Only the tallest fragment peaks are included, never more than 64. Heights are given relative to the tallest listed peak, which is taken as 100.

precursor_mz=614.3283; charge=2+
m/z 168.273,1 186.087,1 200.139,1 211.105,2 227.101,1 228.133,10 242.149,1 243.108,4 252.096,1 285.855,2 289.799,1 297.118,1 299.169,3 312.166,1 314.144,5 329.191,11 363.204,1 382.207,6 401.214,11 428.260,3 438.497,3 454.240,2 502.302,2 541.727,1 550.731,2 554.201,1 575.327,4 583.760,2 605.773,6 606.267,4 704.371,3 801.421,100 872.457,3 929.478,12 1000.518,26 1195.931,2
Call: LNAGAPEFVPGR
Probability correct: 99%
Molecular formula: C55H86N16O16 | Mass error: +1.0 ppm | Share of listed intensity explained: 83% | Cleavages seen: 8 of 11 | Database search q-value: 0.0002
Fragment ions: 186.09 internal NA, 200.14 a2, 211.11 b2-NH3, 227.10 internal PE, 228.13 b2, 243.11 internal NAG, 299.17 b3, 312.17 y3-NH3, 314.14 internal NAGA, 329.19 y3, 401.21 y7++, 428.26 y4, 575.33 y5, 704.37 y6, 801.42 y7, 872.46 y8, 929.48 y9, 1000.52 y10

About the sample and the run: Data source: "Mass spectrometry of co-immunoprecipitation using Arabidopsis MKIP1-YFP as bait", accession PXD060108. Derived from Arabidopsis thaliana. The sample: strain: Col-0; extract: anti-YFP co-immunoprecipitate. Digestion protease: trypsin. Which instrument? Q Exactive. Fragment peaks have been charge-reduced to 1+ wherever their charge could be determined.